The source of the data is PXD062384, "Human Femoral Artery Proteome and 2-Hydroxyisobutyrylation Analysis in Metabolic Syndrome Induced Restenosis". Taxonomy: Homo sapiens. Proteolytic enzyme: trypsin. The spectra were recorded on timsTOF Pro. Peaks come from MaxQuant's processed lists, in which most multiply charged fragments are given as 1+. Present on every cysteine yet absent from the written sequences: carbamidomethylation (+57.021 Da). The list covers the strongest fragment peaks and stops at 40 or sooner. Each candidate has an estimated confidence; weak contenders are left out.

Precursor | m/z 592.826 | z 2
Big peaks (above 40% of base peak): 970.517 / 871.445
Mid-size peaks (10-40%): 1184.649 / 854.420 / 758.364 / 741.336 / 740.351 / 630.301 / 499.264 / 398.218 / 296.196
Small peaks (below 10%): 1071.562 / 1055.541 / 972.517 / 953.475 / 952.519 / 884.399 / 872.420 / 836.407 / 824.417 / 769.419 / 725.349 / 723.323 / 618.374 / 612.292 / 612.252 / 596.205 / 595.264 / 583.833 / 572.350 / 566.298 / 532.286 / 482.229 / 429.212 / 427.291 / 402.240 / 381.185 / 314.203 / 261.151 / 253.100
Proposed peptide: LTVLQMTHNK [very high]
Modifications: none
Elemental formula: C51H89N15O15S
Monoisotopic mass: 1183.6383 Da
Species: Homo sapiens
Peak assignments:
y2	261.151
y3	398.218
y4	499.264
y5	630.301
y6	758.364
y7	871.445
y8	970.517
y9	1071.562
b3	314.203
b4	427.291
y3-17	381.185
y4-17	482.229
y5-18	612.292
y6-18	740.351
y6-17	741.336
y7-17	854.420
y8-18	952.519
y8-17	953.475
b3-18	296.196
b7-18	769.419
p-18^2	583.833
p	1184.649